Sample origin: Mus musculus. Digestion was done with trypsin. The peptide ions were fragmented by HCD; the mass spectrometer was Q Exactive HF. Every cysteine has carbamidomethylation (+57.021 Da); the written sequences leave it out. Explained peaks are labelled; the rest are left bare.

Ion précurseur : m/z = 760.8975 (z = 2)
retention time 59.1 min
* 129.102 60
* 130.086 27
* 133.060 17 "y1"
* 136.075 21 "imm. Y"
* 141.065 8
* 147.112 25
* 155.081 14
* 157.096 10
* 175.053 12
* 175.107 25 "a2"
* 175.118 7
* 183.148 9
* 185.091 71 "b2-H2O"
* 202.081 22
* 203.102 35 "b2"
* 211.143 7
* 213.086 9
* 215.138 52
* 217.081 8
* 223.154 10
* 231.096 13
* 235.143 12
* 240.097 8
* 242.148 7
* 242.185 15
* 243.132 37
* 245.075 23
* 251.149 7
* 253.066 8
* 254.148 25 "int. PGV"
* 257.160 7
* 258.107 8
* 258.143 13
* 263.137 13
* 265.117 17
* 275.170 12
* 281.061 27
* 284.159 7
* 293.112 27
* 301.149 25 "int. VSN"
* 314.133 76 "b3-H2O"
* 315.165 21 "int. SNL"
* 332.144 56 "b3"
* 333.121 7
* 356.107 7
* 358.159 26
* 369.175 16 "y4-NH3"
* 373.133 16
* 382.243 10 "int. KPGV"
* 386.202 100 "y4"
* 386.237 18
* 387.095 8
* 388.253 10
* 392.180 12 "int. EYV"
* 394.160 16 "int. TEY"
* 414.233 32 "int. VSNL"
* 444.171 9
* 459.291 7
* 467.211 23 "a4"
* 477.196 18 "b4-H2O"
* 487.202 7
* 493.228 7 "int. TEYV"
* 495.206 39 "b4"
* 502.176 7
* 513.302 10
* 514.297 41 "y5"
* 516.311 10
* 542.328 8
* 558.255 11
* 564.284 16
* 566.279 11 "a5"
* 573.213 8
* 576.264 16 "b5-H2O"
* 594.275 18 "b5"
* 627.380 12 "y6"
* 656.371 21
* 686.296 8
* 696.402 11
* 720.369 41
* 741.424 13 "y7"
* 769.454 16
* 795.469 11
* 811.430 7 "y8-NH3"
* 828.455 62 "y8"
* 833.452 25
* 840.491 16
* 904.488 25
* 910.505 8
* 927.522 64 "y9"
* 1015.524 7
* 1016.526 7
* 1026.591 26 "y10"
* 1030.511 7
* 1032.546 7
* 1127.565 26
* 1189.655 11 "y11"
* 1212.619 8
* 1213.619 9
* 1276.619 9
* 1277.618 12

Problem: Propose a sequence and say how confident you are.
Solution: TTEYVVSNLKPGVN (99%)